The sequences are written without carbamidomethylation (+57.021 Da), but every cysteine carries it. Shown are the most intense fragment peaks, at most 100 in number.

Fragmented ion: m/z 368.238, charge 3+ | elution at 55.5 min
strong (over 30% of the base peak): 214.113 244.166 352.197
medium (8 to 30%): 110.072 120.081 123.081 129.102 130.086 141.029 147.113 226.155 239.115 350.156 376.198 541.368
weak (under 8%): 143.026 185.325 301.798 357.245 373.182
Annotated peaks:
* 147.113 = y1
* 244.166 = y2
* 357.245 = y3
* 541.368 = y5
* 239.115 = b2
* 352.197 = b3
* 129.102 = y1-H2O
* 130.086 = y1-NH3
* 226.155 = y2-H2O
* 110.072 = imm(H)
Candidate peptides:
* THLPLALLPK | 99%
Mods: none; Calculated mass: 1101.6910 Da; Bond coverage: 6 of 9; Neutral mass: 1101.692 Da

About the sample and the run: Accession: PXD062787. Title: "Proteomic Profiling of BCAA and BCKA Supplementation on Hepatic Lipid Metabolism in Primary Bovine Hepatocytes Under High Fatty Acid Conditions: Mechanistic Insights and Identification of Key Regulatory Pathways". Sample source (organism): Bos taurus. Experimental condition: material: primary hepatocytes; treatment: BCAA supplementation (33% extra valine, leucine, isoleucine); medium: serum-free medium mimicking early postpartum plasma with 1 mM fatty acids; time: 72 h. Proteolysis: trypsin. Data were collected on Q Exactive.